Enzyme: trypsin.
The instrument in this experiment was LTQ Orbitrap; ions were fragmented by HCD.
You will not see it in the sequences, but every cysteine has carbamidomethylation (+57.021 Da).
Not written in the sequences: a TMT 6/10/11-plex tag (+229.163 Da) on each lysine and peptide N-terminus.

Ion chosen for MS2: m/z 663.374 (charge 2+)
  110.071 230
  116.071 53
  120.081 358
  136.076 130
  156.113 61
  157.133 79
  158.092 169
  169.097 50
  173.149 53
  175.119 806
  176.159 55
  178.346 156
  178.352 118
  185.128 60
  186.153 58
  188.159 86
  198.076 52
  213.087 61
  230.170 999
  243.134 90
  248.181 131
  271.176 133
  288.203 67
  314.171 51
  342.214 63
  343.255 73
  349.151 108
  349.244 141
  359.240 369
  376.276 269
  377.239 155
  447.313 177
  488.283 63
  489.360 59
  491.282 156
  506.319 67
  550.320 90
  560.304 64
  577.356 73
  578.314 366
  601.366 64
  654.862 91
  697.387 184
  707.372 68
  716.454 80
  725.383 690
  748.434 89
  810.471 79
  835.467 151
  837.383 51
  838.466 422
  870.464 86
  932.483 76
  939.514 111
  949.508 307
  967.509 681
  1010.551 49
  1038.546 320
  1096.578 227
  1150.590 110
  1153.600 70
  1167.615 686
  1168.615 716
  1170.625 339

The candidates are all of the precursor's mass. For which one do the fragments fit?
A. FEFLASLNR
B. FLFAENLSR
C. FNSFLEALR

Candidate C: FNSFLEALR. Ion types: b and y; matched: 4 for A, 3 for B and 15 for C.

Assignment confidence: almost certain
Labelled peaks: 175.12 -> y1, 288.20 -> y2, 359.24 -> y3, 488.28 -> y4, 601.37 -> y5, 748.43 -> y6, 835.47 -> y7, 949.51 -> y8, 377.24 -> b1, 491.28 -> b2, 578.31 -> b3, 725.38 -> b4, 838.47 -> b5, 967.51 -> b6, 1038.55 -> b7, 158.09 -> y1-NH3, 271.18 -> y2-NH3, 342.21 -> y3-NH3, 932.48 -> y8-NH3, 560.30 -> b3-H2O, 707.37 -> b4-H2O, 349.24 -> a1, 550.32 -> a3, 697.39 -> a4, 810.47 -> a5, 939.51 -> a6, 1010.55 -> a7, 654.86 -> precursor-NH3²⁺, 157.13 -> AL-CO internal, 185.13 -> AL internal, 243.13 -> LE internal, 314.17 -> LEA internal, 349.15 -> NSF internal, 120.08 -> imm F, 230.17 -> whole tag